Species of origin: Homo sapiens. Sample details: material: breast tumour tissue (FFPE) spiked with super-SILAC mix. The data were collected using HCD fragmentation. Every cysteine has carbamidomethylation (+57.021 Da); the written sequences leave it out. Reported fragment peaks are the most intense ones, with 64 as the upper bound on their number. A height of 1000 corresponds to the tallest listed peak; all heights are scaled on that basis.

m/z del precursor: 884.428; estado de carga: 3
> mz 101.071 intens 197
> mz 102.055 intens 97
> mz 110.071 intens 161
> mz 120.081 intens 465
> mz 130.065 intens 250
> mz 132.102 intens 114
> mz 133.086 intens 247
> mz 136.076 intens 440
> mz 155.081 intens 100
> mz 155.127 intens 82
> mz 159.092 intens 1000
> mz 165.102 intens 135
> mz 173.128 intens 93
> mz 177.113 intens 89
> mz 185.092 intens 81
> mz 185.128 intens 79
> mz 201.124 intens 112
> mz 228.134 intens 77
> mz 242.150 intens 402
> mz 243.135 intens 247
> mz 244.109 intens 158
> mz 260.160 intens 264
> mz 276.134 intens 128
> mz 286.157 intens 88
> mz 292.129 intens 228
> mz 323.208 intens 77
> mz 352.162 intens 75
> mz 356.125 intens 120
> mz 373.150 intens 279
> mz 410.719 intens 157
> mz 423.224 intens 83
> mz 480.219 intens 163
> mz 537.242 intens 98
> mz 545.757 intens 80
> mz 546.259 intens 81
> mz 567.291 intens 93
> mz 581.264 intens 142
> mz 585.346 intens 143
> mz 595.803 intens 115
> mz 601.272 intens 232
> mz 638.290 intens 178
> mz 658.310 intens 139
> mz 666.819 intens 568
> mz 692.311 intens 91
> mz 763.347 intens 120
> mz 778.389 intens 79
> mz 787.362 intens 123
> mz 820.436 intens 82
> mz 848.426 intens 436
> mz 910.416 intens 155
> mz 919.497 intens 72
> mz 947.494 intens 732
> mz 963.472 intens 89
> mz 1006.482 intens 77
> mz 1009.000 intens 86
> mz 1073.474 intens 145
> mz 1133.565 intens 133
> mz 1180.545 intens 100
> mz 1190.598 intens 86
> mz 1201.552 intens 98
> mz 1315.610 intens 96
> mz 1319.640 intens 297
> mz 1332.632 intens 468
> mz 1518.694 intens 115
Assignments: 101.071 imm(Q), 102.055 imm(E), 110.071 imm(H), 120.081 imm(F), 132.102 y_1, 136.076 imm(Y), 155.081 internal GP, 159.092 imm(W), 242.150 y_2-H2O, 243.135 y_2-NH3, 244.109 internal WG, 260.160 y_2, 286.157 internal VW, 292.129 internal YQ, 352.162 b_3, 373.150 internal WGE, 423.224 y_3, 480.219 b_4, 567.291 b_10++, 581.264 b_5, 595.803 b_11++, 638.290 b_6, 658.310 y_12-NH3++, 666.819 y_12++, 778.389 y_6, 820.436 a_8, 848.426 b_8, 919.497 a_9, 947.494 b_9, 963.472 y_8, 1133.565 b_10, 1190.598 b_11, 1315.610 y_12-NH3, 1319.640 b_12, 1332.632 y_12, 1518.694 y_14
Match: VDHQTGPIVWGEPGTNGQHAFYQL - confident, 99%
Formula: C120H171N33O36
Calculated monoisotopic mass: 2650.2564 Da
Intensity explained: 72%
Bond coverage: 14 of 23
Protein match: Glucose-6-phosphate isomerase (GPI, P06744)
Location: 371-394
Measured neutral mass: 2650.262 Da